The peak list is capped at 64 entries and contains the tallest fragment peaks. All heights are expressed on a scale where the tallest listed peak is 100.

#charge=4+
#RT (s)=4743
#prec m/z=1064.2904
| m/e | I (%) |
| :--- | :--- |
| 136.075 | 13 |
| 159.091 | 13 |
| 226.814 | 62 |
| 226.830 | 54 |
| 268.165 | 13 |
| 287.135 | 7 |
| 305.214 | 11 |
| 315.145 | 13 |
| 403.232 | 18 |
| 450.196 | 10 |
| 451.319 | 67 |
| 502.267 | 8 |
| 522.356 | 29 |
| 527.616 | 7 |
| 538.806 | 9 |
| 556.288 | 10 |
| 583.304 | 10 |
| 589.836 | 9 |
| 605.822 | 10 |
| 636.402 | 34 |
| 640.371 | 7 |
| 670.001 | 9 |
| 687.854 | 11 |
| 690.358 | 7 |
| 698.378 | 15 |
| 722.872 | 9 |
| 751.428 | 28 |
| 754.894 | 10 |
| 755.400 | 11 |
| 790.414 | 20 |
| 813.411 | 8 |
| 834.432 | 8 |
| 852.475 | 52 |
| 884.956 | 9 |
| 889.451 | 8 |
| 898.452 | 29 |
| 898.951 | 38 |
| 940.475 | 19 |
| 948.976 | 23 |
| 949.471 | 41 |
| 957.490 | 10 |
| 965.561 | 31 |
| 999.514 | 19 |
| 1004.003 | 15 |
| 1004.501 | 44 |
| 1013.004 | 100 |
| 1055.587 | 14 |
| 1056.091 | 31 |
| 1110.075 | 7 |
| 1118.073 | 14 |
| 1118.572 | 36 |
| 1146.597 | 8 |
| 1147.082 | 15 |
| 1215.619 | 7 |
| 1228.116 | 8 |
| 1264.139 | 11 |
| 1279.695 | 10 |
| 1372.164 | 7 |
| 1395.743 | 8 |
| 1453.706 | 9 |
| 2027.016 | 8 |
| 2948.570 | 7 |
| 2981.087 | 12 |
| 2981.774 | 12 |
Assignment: (tmtpro)-YDK(tmtpro)YTDNASETQPLGYASGAYAWQLTDNAK(tmtpro)
Posterior probability: 99%
Mods: a TMTpro tag on the N-terminus, a TMTpro tag on K3 and a TMTpro tag on K30
Calculated monoisotopic mass: 4253.1375 Da
Precursor error: -1.2 ppm
Share of listed intensity explained: 58%
Cleavages seen: 15 of 29
Measured neutral mass: 4253.132 Da
Stretches of unproven order: Y1-D2, K3-Y4, T5-N7, S9-E10, P13-L14, G15-Y16, A17-Q24
Peak identities:
- 1013.004: b12²⁺
- 451.319: y1
- 852.475: y5
- 1004.501: b12-NH3²⁺
- 949.471: b11²⁺+i
- 898.951: b10²⁺+i
- 636.402: y3
- 965.561: y6
- 522.356: y2
- 898.452: b10²⁺
- 751.428: y4
- 948.976: b11²⁺
- 790.414: b8²⁺
- 1004.003: b12-H2O²⁺
- 1118.073: b14²⁺
- 159.091: Imm-W
- 268.165: internal PLG
- 315.145: internal WQ
- 136.075: Imm-Y
- 755.400: b7²⁺+i
- 305.214: whole tag
- 583.304: b2
- 754.894: b7²⁺
- 589.836: b4²⁺
- 1228.116: b16²⁺
- 502.267: internal PLGYA
- 889.451: b10-H2O²⁺
- 287.135: internal ASGA

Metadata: Enzyme used for proteolysis: trypsin. The instrument in this experiment was Orbitrap Fusion Lumos.